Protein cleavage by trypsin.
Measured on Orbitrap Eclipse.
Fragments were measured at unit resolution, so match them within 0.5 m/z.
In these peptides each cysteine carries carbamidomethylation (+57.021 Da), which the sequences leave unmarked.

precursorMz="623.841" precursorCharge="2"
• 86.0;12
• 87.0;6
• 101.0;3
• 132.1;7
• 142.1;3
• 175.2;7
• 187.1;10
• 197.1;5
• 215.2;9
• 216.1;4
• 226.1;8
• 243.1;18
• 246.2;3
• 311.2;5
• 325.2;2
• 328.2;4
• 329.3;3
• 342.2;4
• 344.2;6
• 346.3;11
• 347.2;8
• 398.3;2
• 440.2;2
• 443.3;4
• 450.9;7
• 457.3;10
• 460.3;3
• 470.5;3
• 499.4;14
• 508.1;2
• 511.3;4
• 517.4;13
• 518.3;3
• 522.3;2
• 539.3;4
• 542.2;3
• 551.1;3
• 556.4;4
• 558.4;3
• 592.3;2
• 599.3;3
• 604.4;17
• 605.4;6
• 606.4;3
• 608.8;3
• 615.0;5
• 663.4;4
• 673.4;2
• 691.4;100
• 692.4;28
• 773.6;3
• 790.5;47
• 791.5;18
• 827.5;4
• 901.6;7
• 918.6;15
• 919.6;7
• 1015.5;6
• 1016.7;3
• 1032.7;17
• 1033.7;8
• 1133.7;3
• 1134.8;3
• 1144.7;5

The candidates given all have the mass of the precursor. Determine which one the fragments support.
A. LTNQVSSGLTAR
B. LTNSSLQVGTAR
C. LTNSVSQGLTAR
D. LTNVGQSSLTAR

Pick A, LTNQVSSGLTAR. b and y ions matched: 16 for A, 8 for B, 10 for C and 9 for D.

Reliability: 0.99
Identified fragments: y7 at 691.4 | y8 at 790.5 | y7 isotope at 692.4 | y8 isotope at 791.5 | y10 at 1032.7 | y6 at 604.4 | y9 at 918.6 | y5-H2O at 499.4 | y5 at 517.4 | y7++ at 346.3 | a2 at 187.1 | b4 at 457.3 | b2 at 215.2 | y3 at 347.2 | y10 isotope at 1033.7 | y9-NH3 at 901.6 | y9 isotope at 919.6 | y1 at 175.2 | y6 isotope at 605.4 | y10-NH3 at 1015.5 | parent-H2O++ at 615.0 | b3-H2O at 311.2 | b2-H2O at 197.1 | y4-NH3 at 443.3 | b5 at 556.4 | b5-NH3 at 539.3 | y11 at 1133.7 | y10-NH3 isotope at 1016.7 | y4 at 460.3 | y2 at 246.2 | y5 isotope at 518.3 | y11 isotope at 1134.8 | y7-H2O at 673.4